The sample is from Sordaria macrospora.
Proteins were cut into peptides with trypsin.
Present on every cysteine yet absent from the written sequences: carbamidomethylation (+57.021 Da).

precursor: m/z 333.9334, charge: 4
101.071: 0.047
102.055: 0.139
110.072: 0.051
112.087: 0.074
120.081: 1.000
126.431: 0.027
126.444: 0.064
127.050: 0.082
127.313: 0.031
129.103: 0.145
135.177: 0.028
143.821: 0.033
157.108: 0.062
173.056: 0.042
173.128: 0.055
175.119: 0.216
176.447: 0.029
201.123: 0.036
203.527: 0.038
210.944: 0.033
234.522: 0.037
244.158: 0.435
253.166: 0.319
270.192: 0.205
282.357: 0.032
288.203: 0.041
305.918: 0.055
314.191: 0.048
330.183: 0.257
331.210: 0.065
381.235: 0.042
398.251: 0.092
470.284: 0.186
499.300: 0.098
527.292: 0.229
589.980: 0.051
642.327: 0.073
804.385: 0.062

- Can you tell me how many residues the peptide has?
  Residues: 11.

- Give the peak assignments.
  101.071 (imm Q) | 102.055 (imm E) | 112.087 (imm R-NH3) | 120.081 (imm F) | 157.108 (y1-H2O) | 173.056 (internal GD) | 175.119 (y1) | 244.158 (y4(2+)) | 253.166 (b2-NH3) | 270.192 (b2) | 314.191 (y2-NH3) | 330.183 (y6(2+)) | 398.251 (b3) | 470.284 (y4-NH3) | 499.300 (a4) | 527.292 (b4) | 642.327 (y6-NH3)

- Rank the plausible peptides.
  LRQEFGDGVRR (prob. 0.99)

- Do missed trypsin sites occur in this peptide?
  2 skipped, after R2 and R10.

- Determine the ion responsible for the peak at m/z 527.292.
  Peak at m/z 527.292, assigned b4: the first 4 residues (LRQE), charge 1+.